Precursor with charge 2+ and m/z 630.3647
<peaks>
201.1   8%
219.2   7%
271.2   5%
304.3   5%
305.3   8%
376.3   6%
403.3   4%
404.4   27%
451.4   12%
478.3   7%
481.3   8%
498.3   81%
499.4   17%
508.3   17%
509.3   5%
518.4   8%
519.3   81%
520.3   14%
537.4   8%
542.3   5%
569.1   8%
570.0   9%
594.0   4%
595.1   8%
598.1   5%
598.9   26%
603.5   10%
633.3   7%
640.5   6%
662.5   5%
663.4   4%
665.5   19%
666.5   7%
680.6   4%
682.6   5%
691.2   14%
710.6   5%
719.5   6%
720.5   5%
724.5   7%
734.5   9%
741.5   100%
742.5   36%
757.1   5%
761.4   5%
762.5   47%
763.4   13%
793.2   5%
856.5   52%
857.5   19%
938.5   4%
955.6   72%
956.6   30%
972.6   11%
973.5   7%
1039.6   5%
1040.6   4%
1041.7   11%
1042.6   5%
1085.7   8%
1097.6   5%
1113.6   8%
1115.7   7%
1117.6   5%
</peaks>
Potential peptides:
- [iTRAQ8plex]-VDNEPIIR | 99%
Formula: C48[13C]7H94N15[15N]O17; Calculated monoisotopic mass: 1258.7188 Da; Error: -3.1 ppm; Explained intensity: 68%
Matched peaks:
y2-NH3	271.2
a1	376.3
b1	404.4
y4-NH3	481.3
y4	498.3
y4 iso1	499.4
b2	519.3
b2 iso1	520.3
b3	633.3
y6-NH3	724.5
a4	734.5
y6	741.5
y6 iso1	742.5
b4	762.5
b4 iso1	763.4
y7	856.5
y7 iso1	857.5
b6-NH3	955.6
b6-NH3 iso1	956.6
b6	972.6
b6 iso1	973.5
b7	1085.7

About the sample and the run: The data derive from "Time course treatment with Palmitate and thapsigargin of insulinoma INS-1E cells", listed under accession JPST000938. This sample is of Rattus rattus origin. Recorded for this sample: material: INS-1E insulinoma cells; strain: INS-1E. Peptides were generated by digestion with trypsin. MS instrument: LTQ Orbitrap Velos | fragmentation: CID. Fragment masses are of low resolution, good to about 0.5 m/z.